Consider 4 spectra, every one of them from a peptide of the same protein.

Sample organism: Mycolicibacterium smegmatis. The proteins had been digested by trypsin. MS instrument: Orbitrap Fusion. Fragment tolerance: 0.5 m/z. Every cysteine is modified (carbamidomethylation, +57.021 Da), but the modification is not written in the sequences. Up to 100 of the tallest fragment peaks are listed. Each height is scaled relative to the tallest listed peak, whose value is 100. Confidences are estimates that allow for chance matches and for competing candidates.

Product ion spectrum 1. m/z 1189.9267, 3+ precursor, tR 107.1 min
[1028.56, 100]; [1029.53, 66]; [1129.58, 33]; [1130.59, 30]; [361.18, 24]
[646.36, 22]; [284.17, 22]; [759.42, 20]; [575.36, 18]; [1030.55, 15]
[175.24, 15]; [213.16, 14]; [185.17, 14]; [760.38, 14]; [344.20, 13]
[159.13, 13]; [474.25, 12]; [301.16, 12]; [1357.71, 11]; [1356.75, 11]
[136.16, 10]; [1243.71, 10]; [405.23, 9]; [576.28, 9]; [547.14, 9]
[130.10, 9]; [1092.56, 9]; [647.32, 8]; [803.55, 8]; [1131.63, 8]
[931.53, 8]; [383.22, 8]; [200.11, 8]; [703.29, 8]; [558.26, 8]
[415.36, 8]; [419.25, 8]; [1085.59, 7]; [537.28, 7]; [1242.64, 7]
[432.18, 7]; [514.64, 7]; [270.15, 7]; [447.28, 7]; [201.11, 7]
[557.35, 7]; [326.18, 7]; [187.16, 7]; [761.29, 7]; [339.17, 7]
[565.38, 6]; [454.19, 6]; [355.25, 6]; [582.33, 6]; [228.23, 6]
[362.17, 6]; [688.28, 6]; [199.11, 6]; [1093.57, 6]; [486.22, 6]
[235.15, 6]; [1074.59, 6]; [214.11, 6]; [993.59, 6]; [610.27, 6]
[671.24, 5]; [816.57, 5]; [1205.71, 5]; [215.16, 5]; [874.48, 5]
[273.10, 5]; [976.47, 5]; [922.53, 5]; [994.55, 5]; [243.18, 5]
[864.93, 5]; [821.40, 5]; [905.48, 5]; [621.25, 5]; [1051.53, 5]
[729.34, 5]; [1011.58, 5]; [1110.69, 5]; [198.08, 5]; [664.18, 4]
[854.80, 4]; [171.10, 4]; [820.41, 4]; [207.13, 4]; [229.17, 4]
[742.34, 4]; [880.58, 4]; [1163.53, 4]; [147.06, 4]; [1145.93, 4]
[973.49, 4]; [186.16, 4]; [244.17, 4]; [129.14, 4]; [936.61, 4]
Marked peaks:
mz,ion
175.24,y1 +R
361.18,y2 +W
474.25,y3 +I
575.36,y4 +T
759.42,y6 +LA
874.48,y7 +D
931.53,y8 +G
1028.56,y9 +P
1129.58,y10 +T
1242.64,y11 +L
1356.75,y12 +N
213.16,b2 +IV
284.17,b3 +A
447.28,b4 +Y
703.29,b7 +AQG
1092.56,b10 +FNQ
1205.71,b11 +I
1163.53,b21(2+)
344.20,y2-NH3
557.35,y4-H2O
558.26,y4-NH3
185.17,a2
646.36,y5 or b6
136.16,imm. Y
159.13,imm. W
362.17,y2 13C
576.28,y4 13C
1029.53,y9 13C
1093.57,b10 13C
1357.71,y12 13C
Call: IVAYAQGFNQIQAGSAEYNWNLTPGDLATIWR, 99%

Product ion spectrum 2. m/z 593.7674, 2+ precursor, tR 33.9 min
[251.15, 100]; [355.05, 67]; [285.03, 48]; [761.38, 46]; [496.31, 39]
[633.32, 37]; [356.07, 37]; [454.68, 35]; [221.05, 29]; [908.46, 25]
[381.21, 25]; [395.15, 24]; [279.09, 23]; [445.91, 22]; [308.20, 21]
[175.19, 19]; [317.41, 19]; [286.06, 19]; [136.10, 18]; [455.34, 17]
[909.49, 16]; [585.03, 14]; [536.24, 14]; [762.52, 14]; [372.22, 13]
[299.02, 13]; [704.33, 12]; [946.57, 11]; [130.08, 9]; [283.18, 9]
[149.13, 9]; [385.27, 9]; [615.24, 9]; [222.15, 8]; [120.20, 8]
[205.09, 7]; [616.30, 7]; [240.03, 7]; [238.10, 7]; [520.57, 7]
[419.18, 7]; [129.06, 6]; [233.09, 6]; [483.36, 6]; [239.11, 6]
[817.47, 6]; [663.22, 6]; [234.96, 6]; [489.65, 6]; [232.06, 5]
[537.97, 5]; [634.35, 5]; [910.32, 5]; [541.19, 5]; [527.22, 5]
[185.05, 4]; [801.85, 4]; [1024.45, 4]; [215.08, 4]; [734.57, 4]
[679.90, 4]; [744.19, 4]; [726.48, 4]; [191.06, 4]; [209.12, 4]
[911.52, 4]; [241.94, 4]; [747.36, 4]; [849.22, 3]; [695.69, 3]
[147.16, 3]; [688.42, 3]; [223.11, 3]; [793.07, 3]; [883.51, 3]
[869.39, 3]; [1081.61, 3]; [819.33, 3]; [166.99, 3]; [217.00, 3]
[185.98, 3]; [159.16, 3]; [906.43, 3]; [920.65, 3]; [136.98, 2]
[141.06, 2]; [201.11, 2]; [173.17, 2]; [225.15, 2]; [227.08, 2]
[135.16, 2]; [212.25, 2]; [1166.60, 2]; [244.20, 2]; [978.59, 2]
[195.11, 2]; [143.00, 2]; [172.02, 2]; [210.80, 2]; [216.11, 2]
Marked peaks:
mz,ion
175.19,y1 +R
232.06,y2 +G
395.15,y3 +Y
496.31,y4 +T
633.32,y5 +H
317.41,y5(2+)
704.33,y6 +A
761.38,y7 +G
381.21,y7(2+)
908.46,y8 +F
454.68,y8(2+)
279.09,b2 +DY
215.08,y2-NH3
615.24,y5-H2O
308.20,y5-H2O(2+)
372.22,y7-H2O(2+)
445.91,y8-H2O(2+)
251.15,a2
536.24,b5-H2O or y9(2+)
585.03,parent-H2O(2+)
120.20,imm. F
136.10,imm. Y
634.35,y5 13C
762.52,y7 13C
909.49,y8 13C
Call: DYFGAHTYGR, 99%

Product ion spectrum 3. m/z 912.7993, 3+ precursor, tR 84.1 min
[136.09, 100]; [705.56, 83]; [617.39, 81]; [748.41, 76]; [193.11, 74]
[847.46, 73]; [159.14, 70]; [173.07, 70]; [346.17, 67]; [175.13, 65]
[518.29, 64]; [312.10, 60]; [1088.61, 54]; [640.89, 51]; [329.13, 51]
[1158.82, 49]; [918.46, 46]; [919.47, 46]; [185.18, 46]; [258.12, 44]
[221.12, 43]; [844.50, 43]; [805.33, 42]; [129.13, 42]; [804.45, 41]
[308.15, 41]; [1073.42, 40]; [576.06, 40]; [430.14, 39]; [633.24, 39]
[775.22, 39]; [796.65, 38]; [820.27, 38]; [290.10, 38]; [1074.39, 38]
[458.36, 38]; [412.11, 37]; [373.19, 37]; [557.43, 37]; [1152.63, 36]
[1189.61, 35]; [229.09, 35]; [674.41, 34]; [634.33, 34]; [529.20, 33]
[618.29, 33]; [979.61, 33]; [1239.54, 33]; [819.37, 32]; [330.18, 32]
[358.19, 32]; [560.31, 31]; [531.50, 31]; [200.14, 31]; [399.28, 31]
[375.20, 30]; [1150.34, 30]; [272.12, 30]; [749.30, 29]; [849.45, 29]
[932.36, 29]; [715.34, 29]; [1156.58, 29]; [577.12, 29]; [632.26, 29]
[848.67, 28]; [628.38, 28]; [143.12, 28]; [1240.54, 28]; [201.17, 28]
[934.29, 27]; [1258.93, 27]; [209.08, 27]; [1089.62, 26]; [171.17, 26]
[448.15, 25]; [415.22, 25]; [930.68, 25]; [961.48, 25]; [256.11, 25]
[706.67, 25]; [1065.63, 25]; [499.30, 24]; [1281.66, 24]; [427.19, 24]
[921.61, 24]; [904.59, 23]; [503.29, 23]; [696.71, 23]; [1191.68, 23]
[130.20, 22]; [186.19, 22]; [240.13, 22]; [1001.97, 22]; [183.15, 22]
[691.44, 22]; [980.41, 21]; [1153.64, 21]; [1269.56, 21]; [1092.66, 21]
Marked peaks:
mz,ion
175.13,y1 +R
560.31,y5
617.39,y6 +G
748.41,y7 +M
847.46,y8 +V
918.46,y9 +A
1088.61,y11 +GL
1189.61,y12 +T
1239.54,y26(2+)
173.07,b2 +TA
448.15,b5 +SST
632.26,b7 +PS
1281.66,b28(2+)
329.13,b4-H2O
618.29,y6 13C
749.30,y7 13C
1089.62,y11 13C
Call: TASSTPSSTTGTAQIGVTGLAVMGSNIAR, 99%

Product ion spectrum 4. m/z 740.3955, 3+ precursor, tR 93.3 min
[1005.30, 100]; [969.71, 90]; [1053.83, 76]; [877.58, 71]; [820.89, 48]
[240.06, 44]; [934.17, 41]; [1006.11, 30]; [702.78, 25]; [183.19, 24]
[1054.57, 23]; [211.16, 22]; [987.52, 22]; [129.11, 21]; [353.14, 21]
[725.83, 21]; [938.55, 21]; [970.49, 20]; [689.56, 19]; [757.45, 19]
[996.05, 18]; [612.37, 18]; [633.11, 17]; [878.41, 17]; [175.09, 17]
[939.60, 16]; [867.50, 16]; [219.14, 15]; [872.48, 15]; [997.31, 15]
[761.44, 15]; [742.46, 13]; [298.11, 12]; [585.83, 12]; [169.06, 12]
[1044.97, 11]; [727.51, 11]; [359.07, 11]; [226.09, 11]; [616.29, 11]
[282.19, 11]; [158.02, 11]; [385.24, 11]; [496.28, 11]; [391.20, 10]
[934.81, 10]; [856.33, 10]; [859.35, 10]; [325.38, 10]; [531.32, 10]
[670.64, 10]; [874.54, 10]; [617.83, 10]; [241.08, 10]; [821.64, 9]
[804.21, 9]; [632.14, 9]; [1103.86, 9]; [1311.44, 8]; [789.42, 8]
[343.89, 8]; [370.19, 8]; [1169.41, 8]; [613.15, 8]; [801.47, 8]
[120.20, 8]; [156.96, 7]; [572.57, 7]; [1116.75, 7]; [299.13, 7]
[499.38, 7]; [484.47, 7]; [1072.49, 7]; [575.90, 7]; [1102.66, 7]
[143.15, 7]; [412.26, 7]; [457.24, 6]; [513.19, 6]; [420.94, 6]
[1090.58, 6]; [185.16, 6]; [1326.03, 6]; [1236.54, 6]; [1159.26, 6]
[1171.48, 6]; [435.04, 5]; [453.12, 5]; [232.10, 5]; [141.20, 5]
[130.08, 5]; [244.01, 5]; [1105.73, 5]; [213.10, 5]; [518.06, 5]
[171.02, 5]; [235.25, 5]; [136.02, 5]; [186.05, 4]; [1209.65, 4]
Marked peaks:
mz,ion
175.09,y1 +R
232.10,y2 +G
496.28,y4 +TY
633.11,y5 +H
761.44,y7 +GA
820.89,y14(2+)
934.17,y16(2+) +LI
969.71,y17(2+) +A
1005.30,y18(2+) +A
670.64,y18(3+)
1053.83,y19(2+) +P
702.78,y19(3+)
211.16,b2 +LP
282.19,b3 +A
353.14,b4 +A
158.02,y1-NH3
616.29,y5-NH3
183.19,a2
877.58,y15(2+) or b9
120.20,imm. F
136.02,imm. Y
Call: LPAALIQGLRDYFGAHTYGR, 99%

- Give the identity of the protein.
  6-phosphogluconate dehydrogenase, decarboxylating (gnd, A0QYE7).

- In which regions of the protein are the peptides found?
  TASSTPSSTTGTAQIGVTGLAVMGSNIAR (2-30), IVAYAQGFNQIQAGSAEYNWNLTPGDLATIWR (341-372), LPAALIQGLRDYFGAHTYGR (447-466), DYFGAHTYGR (457-466).

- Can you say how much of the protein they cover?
  81 of 488 residues covered (17%).